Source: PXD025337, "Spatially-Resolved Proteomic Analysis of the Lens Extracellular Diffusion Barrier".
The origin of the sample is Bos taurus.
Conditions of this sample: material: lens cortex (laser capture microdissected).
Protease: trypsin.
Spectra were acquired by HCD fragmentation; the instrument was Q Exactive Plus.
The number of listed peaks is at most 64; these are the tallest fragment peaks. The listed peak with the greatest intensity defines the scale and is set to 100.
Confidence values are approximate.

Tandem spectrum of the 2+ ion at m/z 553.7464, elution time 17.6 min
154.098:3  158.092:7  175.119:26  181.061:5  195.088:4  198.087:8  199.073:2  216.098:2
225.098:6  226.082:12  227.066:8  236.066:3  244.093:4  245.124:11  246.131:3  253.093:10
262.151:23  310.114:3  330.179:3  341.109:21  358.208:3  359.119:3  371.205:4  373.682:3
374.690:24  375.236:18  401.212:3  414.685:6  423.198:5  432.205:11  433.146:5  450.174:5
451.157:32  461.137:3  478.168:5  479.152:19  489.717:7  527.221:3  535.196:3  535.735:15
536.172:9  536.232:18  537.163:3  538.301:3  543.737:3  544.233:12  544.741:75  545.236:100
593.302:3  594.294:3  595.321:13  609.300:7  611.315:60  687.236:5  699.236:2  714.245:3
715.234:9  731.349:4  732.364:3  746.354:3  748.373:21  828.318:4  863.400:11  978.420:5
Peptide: not identified
Neutral mass: 1105.478 Da